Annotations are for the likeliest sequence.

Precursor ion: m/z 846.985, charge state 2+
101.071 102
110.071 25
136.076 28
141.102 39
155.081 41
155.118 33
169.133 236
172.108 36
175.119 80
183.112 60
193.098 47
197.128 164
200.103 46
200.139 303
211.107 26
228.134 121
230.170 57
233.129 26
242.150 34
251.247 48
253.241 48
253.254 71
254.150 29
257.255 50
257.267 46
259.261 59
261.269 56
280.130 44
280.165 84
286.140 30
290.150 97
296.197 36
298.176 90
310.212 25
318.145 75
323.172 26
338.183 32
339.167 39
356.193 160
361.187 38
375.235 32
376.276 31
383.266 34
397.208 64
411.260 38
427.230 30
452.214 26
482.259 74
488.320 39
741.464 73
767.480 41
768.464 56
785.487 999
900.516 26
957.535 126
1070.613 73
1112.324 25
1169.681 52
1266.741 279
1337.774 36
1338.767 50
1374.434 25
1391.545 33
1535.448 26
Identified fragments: [(101.07, "imm Q"), (169.13, "internal-PV-CO"), (172.11, "internal-QA-CO"), (175.12, "y1+"), (197.13, "internal-PV"), (200.10, "internal-QA"), (200.14, "a2+"), (211.11, "b2-NH3+"), (228.13, "b2+"), (242.15, "internal-LQ"), (280.17, "internal-PTV-H2O"), (286.14, "internal-LGD"), (298.18, "internal-PTV"), (310.21, "internal-PVL"), (338.18, "b3-H2O+"), (339.17, "b3-NH3+"), (356.19, "b3+"), (375.24, "y3+"), (411.26, "internal-PTVI"), (427.23, "b4+"), (482.26, "internal-PVLGD"), (488.32, "y4+"), (767.48, "y7-H2O+"), (768.46, "y7-NH3+"), (785.49, "y7+"), (900.52, "y8+"), (957.54, "y9+"), (1070.61, "y10+"), (1169.68, "y11+"), (1266.74, "y12+"), (1337.77, "y13+"), (1338.77, "y13+ isotope")]
Sequence: NLQAPVLGDPTVITVR (prob. 0.99)
PTMs: none
Intensity explained: 72%
Bonds covered: 11 of 15
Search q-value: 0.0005
Organism: Mytilus galloprovincialis

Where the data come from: The analysed material came from Mytilus galloprovincialis. The sample: material: oocytes; multiplexed conditions: seawater control, DMSO 1.5 M, ethylene glycol 1.5 M, each cryoprotectant with flash freezing or monitored slow freezing; fraction: 3. Proteolysis: trypsin. The data come from LTQ Orbitrap Elite.